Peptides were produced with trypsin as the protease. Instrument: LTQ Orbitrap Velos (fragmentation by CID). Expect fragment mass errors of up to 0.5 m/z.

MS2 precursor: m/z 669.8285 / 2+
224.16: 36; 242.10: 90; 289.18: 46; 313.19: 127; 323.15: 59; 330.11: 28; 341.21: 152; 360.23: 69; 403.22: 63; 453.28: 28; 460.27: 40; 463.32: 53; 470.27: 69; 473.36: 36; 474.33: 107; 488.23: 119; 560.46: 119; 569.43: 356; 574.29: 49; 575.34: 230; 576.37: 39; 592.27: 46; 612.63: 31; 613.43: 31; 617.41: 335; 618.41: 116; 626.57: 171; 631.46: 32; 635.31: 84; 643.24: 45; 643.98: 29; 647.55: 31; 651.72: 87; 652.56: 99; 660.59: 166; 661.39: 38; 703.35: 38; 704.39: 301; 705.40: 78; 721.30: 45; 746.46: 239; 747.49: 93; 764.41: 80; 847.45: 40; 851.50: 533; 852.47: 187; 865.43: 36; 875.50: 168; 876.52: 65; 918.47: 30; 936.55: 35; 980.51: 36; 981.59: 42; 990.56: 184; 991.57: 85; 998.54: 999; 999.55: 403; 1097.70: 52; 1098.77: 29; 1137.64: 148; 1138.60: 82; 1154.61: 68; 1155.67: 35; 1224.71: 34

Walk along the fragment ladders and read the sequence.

Precursor: m/z 669.8285; charge: 2+; neutral mass: 1337.642 Da.

The y ladder begins at 19.018 (water plus a proton) and is read from the C-terminus:
y2 289.18: +270.16 = a gap that fits N + R (order open)
y3 403.22: +114.04 = N
y4 474.33: +71.11 = A
y5 575.34: +101.01 = T
y6 704.39: +129.05 = E
y7 851.50: +147.11 = F
y8 998.54: +147.04 = F
y9 1097.70: +99.16 = V
y10 1154.61: +56.91 = G
The whole peptide (MH+) lies 184.04 above the last y ion, matching a gap that fits A + L/I, or P + S (order open)

Beginning at a proton (1.007), read the b ions from the N-terminus:
b? 242.10: +241.09 = a gap that fits K/Q + L/I (order open)
b? 341.21: +99.11 = V
b? 488.23: +147.02 = F
b? 635.31: +147.08 = F
b? 764.41: +129.10 = E
b? 865.43: +101.02 = T
b? 936.55: +71.12 = A
Taking water and the last b ion from MH+ leaves 384.09 = a gap of unknown composition

Putting the steps together: [gap 184.04]GVFFETAN[gap 270.16]. This is not a full sequence.

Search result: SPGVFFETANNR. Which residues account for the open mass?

The gap of 184.04 is SP, calculated 184.085.
The gap of 270.16 is NR, calculated 270.144.
Whole peptide: calculated 1337.636 Da, measured 1337.642.

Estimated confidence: very high, 99%
Fragment assignments: b3-H2O at 224.16 | b3 at 242.10 | y2 at 289.18 | a4 at 313.19 | b4-H2O at 323.15 | b4 at 341.21 | y3 at 403.22 | a5 at 460.27 | b5-H2O at 470.27 | y4 at 474.33 | b5 at 488.23 | y5 at 575.34 | y5 isotope at 576.37 | b6-H2O at 617.41 | b6-H2O isotope at 618.41 | y11 2+ at 626.57 | b6 at 635.31 | y6 at 704.39 | y6 isotope at 705.40 | b7-H2O at 746.46 | b7-H2O isotope at 747.49 | b7 at 764.41 | b8-H2O at 847.45 | y7 at 851.50 | y7 isotope at 852.47 | b8 at 865.43 | b9-H2O at 918.47 | b9 at 936.55 | y8-H2O at 980.51 | y8-NH3 at 981.59 | y8 at 998.54 | y8 isotope at 999.55 | y9 at 1097.70 | y9 isotope at 1098.77 | y10-NH3 at 1137.64 | y10-NH3 isotope at 1138.60 | y10 at 1154.61 | y10 isotope at 1155.67